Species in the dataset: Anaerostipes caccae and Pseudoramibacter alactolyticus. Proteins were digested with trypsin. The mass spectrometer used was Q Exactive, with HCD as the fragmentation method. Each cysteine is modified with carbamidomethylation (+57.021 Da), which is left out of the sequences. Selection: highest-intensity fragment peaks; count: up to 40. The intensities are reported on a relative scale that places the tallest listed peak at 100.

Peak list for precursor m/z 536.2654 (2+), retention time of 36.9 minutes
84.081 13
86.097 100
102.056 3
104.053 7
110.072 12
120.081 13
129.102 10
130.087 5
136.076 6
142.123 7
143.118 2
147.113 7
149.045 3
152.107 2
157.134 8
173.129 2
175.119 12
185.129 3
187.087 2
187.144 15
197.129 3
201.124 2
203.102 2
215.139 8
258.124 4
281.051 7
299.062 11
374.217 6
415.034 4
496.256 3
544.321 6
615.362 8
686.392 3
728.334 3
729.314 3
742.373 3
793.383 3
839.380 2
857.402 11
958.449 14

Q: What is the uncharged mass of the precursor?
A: 1070.516 Da, found by subtracting 1.00728 from the m/z and multiplying the difference by 2.

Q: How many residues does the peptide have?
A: Residues: 8.

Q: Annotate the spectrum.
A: y1+ 147.113 | y5+ 728.334 | y6+ 857.402 | y7+ 958.449 | b2+ 215.139 | y1-H2O+ 129.102 | y1-NH3+ 130.087 | y6-H2O+ 839.380 | b2-H2O+ 197.129 | a2+ 187.144 | imm. K-NH3 84.081 | imm. L/I 86.097 | imm. E 102.056 | imm. M 104.053 | imm. F 120.081

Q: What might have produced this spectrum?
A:
- LTETM[Oxidation]FWK - 95%